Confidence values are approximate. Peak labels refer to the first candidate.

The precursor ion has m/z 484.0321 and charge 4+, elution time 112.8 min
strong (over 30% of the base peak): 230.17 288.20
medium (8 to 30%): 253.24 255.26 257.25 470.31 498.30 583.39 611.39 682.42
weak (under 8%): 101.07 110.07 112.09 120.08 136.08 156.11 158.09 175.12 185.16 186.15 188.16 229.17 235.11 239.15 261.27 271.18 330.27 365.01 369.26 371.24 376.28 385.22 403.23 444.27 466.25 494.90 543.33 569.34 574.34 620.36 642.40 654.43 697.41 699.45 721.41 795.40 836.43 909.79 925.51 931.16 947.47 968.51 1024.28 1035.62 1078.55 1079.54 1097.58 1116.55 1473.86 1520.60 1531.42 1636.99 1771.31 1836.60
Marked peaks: 101.07: immonium Q, 112.09: immonium R-NH3, 120.08: immonium F, 158.09: y1-NH3, 175.12: y1, 185.16: a2, 230.17: intact tag, 271.18: y2-NH3, 288.20: y2, 369.26: b3, 385.22: y3-H2O, 403.23: y3, 470.31: a4, 498.30: b4, 574.34: internal K(tmt)TD, 583.39: a5, 611.39: b5, 620.36: internal DFK(tmt), 654.43: a6, 682.42: b6, 721.41: internal DFK(tmt)T, 925.51: b8
Peptide call: LVREIAQDFK(tmt)TDLR
Estimated confidence: 0.99
Alternatives: n/a
PTMs: a TMT 6/10/11-plex tag on K10
Chemical formula: C83[13C]4H146N23[15N]O25
Monoisotopic mass: 1932.0996 Da
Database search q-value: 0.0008
Order not shown by the fragments: L1-R3, Q7-D8, F9-T11

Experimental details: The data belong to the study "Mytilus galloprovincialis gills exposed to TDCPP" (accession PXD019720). Derived from Mytilus galloprovincialis. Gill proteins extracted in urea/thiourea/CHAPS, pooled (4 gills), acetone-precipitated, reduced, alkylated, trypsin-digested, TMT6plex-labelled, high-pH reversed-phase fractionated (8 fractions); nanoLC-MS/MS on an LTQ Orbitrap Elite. The sample: run type: fraction series; material: gills; mixed conditions: control, solvent control (acetone) and TDCPP 10 µg/L at 7 and 28 days; extract: high pH reversed-phase peptide fraction; fraction: fraction 4. The protease here was trypsin. Note that the instrument was LTQ Orbitrap Elite.